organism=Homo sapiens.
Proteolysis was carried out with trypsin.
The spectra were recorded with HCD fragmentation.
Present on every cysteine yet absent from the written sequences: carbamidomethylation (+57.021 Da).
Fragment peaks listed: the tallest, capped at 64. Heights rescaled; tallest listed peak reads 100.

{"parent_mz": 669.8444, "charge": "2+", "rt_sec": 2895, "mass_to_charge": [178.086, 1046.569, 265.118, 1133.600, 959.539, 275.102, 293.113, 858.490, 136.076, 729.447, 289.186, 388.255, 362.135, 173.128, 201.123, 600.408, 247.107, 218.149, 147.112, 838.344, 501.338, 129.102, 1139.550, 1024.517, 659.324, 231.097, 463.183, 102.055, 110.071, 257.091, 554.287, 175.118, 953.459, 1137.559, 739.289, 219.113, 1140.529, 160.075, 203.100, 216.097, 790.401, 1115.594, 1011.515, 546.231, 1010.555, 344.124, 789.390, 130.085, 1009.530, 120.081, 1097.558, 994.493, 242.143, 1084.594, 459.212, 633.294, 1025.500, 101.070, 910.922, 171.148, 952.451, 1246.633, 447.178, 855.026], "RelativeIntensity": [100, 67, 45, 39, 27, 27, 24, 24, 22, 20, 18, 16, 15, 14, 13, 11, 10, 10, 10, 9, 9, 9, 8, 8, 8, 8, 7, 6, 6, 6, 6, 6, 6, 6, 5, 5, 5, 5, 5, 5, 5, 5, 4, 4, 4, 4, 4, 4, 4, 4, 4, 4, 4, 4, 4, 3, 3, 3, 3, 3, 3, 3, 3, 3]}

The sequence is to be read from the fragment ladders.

The neutral mass of the precursor (m/z 669.8444, 2+) is 1337.674 Da.

y fragments, read from the C-terminus, starting with one water and one proton (19.018):
y1 147.112: +128.094 = K
y2 218.149: +71.037 = A
y3 289.186: +71.037 = A
y4 388.255: +99.069 = V
y5 501.338: +113.083 = L/I
y6 600.408: +99.070 = V
y7 729.447: +129.039 = E
y8 858.490: +129.043 = E
y9 959.539: +101.049 = T
y10 1046.569: +87.030 = S
y11 1133.600: +87.031 = S
Taking the last y ion from MH+ leaves 205.08 = Y with the terminal +42.01

b-ion series, N-terminus onward, starting at 1.007 (a proton):
b2 293.113: +292.106 = a gap that may be E + Y (this step gives no order)
b? 838.344: +545.231 = a stretch of undetermined residues

The spectrum matches [+42.0106]-YSSTEEVLVAAK, whose calculated mass is 1337.671 Da. Caveat: nothing in these steps tells L from I.

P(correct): 99%
Fragment matches: 102.055 = immonium E; 129.102 = y1-H2O+; 130.085 = y1-NH3+; 136.076 = immonium Y; 147.112 = y1+; 178.086 = a1+; 201.123 = y2-NH3+; 203.100 = TE-CO internal; 218.149 = y2+; 231.097 = TE internal; 265.118 = a2+; 275.102 = b2-H2O+; 289.186 = y3+; 293.113 = b2+; 362.135 = b3-H2O+; 388.255 = y4+; 463.183 = b4-H2O+; 501.338 = y5+; 600.408 = y6+; 729.447 = y7+; 838.344 = b7+; 858.490 = y8+; 959.539 = y9+; 1046.569 = y10+; 1115.594 = y11-H2O+; 1133.600 = y11+